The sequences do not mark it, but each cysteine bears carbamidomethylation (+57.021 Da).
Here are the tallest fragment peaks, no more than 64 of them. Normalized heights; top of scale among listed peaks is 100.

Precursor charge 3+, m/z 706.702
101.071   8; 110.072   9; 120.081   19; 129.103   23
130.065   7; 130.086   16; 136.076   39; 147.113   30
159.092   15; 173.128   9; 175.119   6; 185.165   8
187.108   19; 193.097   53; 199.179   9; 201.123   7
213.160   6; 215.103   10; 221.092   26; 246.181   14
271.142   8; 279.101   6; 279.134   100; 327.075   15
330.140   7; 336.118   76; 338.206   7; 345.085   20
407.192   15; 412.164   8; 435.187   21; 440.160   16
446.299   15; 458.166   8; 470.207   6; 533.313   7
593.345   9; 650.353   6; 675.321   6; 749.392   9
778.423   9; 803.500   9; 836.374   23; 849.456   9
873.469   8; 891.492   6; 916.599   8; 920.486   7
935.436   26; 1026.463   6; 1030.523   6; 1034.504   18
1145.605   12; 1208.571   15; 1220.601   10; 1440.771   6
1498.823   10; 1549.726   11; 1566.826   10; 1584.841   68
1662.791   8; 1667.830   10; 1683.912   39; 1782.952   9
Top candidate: GYDVVSGGTDNHLMLISLVK
Conf.: near certain
PTMs: none
Theoretical neutral mass: 2117.0827 Da
Matched intensity: 54%
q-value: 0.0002
Measured neutral mass: 2117.084 Da
Fragment annotation: 336.118 b3; 1584.841 y15; 193.097 a2; 136.076 immonium Y; 1683.912 y16; 147.113 y1; 221.092 b2; 129.103 y1-H2O; 836.374 b9; 435.187 b4; 187.108 int. VS; 130.086 y1-NH3; 446.299 y4; 407.192 a4; 246.181 y2; 215.103 int. DV; 1566.826 y15-H2O; 803.500 y7; 173.128 int. IS-CO; 110.072 immonium H; 185.165 int. LV-CO; 916.599 y8; 201.123 int. IS; 1440.771 y13; 213.160 int. LV

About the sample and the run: Proteins were digested with trypsin. Peaks come from MaxQuant's processed lists, in which most multiply charged fragments are given as 1+.